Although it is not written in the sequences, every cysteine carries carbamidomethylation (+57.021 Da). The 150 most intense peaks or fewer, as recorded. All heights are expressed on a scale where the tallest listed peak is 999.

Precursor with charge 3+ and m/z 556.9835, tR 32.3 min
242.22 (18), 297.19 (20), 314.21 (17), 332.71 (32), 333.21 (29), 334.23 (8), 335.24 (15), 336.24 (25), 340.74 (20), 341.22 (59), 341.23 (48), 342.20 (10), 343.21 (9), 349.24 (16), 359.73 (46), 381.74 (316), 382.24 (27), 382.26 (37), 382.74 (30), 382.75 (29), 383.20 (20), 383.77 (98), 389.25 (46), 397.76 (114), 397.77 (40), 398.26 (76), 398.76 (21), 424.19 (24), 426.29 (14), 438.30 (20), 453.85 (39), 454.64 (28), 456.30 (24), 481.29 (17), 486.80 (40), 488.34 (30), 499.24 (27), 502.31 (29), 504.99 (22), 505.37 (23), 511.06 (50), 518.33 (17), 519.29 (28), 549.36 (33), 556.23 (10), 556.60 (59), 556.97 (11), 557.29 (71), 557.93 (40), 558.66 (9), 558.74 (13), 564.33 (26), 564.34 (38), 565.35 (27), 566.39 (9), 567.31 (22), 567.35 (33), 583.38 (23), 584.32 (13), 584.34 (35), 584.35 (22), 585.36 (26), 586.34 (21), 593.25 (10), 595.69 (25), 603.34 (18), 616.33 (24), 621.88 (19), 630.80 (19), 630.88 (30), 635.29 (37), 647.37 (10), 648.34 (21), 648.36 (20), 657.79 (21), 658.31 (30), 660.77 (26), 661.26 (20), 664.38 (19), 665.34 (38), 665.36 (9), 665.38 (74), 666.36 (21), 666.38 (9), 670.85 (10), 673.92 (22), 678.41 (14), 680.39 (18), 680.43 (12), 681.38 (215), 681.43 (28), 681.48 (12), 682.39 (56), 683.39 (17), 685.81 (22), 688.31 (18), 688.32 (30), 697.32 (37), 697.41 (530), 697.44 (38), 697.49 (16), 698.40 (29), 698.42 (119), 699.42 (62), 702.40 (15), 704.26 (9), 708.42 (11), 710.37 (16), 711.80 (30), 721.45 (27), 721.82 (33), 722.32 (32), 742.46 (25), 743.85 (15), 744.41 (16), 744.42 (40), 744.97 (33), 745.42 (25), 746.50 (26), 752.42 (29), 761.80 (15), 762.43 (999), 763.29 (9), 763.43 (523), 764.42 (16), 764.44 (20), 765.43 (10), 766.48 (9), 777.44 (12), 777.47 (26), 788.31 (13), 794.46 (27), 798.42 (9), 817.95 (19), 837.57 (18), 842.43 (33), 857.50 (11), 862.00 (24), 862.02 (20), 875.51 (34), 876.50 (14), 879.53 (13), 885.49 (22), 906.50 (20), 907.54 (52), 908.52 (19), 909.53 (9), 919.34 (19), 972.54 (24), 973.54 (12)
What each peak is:
m/z 381.74: y6^2
m/z 397.76: b7^2
m/z 564.34: y4
m/z 584.34: b5
m/z 665.38: y5
m/z 666.36: y5 M+1
m/z 697.41: b6
m/z 762.43: y6
m/z 763.29: y6 M+1
m/z 794.46: b7
m/z 875.51: y7
m/z 876.50: y7 M+1
m/z 907.54: b8
m/z 908.52: b8 M+1
m/z 972.54: y8
m/z 973.54: y8 M+1
Top candidate: NNIKNIPIPTLREF, very high
Molecular formula: C76H125N21O21
Calculated monoisotopic mass: 1667.9359 Da
Precursor error: -4.3 ppm
Matched intensity: 36%
Cleavages seen: 6 of 13
Protein match: Tropomodulin-2 (TMOD2, Q9NZR1)
Protein positions: 205-218
Organism: Homo sapiens
Precursor neutral mass: 1667.929 Da
Residues the ladder does not order: N1-N5, L11-F14

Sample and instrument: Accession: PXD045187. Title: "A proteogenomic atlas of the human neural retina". This sample is of Homo sapiens origin. Recorded for this sample: material: neural retina; clinical group: healthy (no visual impairment). Cleaved with chymotrypsin. Data acquired on timsTOF Pro 2. Fragment tolerance: 0.5 m/z.